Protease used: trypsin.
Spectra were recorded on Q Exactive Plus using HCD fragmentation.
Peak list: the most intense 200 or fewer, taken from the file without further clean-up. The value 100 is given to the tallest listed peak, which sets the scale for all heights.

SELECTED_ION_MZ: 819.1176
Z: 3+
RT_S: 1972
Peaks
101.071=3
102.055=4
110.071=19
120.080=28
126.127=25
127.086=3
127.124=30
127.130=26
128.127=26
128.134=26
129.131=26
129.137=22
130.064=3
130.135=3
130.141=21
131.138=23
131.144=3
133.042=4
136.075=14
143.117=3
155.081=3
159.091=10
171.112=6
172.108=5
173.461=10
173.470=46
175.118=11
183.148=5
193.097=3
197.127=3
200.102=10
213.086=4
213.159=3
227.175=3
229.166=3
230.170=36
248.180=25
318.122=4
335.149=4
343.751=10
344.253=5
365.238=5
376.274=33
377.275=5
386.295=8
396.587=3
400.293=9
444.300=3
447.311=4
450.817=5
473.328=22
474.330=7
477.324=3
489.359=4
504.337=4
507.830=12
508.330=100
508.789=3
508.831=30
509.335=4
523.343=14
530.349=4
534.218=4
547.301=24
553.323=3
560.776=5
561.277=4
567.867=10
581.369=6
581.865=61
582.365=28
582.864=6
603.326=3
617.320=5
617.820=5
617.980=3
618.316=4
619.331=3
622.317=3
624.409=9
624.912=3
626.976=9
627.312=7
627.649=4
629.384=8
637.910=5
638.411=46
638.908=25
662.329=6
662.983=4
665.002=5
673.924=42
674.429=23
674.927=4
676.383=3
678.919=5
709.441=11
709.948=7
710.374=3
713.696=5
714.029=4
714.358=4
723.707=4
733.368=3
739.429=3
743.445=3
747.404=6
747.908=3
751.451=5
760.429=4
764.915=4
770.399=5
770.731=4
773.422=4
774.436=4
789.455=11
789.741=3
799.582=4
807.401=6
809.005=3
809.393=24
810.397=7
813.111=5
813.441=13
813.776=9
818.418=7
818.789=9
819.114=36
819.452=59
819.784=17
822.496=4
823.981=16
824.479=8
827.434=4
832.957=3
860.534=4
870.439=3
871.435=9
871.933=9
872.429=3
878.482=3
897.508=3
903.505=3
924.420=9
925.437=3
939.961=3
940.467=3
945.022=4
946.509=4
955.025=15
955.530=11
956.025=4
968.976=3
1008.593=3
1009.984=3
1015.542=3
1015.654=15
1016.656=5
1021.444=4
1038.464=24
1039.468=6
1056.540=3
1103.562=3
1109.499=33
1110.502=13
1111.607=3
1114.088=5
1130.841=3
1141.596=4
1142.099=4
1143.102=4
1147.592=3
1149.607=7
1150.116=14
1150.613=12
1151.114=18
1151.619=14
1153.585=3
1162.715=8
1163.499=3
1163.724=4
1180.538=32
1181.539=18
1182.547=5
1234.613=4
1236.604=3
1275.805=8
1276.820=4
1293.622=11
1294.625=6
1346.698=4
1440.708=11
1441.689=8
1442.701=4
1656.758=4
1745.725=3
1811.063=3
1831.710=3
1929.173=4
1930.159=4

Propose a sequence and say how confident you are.
[+229.1629]-K[+229.1629]VITDFLAANDFDLVC[+57.0215]R
Confidence: very strong, 99%

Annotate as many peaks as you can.
175.12 y_1 +R; 335.15 y_2 +C[+57.0215]; 547.30 y_4 +LV; 662.33 y_5 +D; 809.39 y_6 +F; 924.42 y_7 +D; 1038.46 y_8 +N; 1109.50 y_9 +A; 1180.54 y_10 +A; 1293.62 y_11 +L; 1656.76 y_14 +TDF; 343.75 b_2++ +[+229.1629]-K[+229.1629]V; 799.58 b_3 +I; 400.29 b_3++; 450.82 b_4++ +T; 1015.65 b_5 +D; 508.33 b_5++; 1162.72 b_6 +F; 581.87 b_6++; 1275.81 b_7 +L; 638.41 b_7++; 673.92 b_8++ +A; 709.44 b_9++ +A; 823.98 b_11++ +ND; 897.51 b_12++ +F; 955.03 b_13++ +D; 318.12 y_2-NH3; 1021.44 y_8-NH3; 946.51 b_13-NH3++; 813.11 precursor-H2O+++; 813.44 precursor-NH3+++; 819.11 precursor+++; 213.16 int VI; 120.08 F immonium; 133.04 C(cam) immonium; 230.17 cleaved tag; 126.13 reporter; 127.12 reporter; 127.13 reporter; 128.13 reporter; 128.13 reporter; 129.13 reporter; 129.14 reporter; 130.14 reporter; 130.14 reporter; 131.14 reporter; 131.14 reporter; 344.25 b_2++ isotope; 508.83 b_5++ isotope; 509.34 b_5++ 2nd isotope; 582.37 b_6++ isotope; 582.86 b_6++ 2nd isotope; 638.91 b_7++ isotope; 674.43 b_8++ isotope; 674.93 b_8++ 2nd isotope; 709.95 b_9++ isotope; 810.40 y_6 isotope; 813.78 precursor-NH3+++ isotope; 819.45 precursor+++ isotope; 819.78 precursor+++ 2nd isotope; 824.48 b_11++ isotope; 955.53 b_13++ isotope; 956.03 b_13++ 2nd isotope; 1016.66 b_5 isotope; 1039.47 y_8 isotope; 1110.50 y_9 isotope; 1163.72 b_6 isotope; 1181.54 y_10 isotope; 1182.55 y_10 2nd isotope; 1294.63 y_11 isotope

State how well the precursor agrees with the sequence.
The deviation from the calculated m/z of 819.1188 is -1.5 ppm.